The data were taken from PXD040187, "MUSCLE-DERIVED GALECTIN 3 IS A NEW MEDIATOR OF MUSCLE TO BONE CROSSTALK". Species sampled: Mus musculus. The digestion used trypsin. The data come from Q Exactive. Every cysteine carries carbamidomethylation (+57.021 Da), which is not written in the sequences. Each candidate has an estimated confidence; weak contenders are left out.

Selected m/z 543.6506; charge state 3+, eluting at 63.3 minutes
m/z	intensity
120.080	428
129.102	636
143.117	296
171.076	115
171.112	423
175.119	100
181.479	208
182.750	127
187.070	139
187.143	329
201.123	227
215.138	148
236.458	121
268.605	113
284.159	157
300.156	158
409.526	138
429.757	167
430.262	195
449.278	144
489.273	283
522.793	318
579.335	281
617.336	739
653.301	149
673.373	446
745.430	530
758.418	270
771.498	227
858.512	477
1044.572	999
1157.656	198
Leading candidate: LGLSTLGELKQNLSR [very high]
Mods: none; Theoretical neutral mass: 1627.9257 Da; Share of listed intensity explained: 70%; Protein's organism: Mus musculus; Observed mass: 1627.930 Da
Identified fragments: 143.117 a(2)+, 171.112 b(2)+, 175.119 y(1)+, 187.070 internal-GE, 187.143 internal-TL-CO, 201.123 internal-LS, 215.138 internal-TL, 300.156 internal-LGE, 429.757 y(7)++, 489.273 y(4)+, 522.793 y(9)++, 579.335 y(10)++, 617.336 y(5)+, 673.373 y(12)++, 745.430 y(6)+, 758.418 y(14)++, 858.512 y(7)+, 1044.572 y(9)+, 1157.656 y(10)+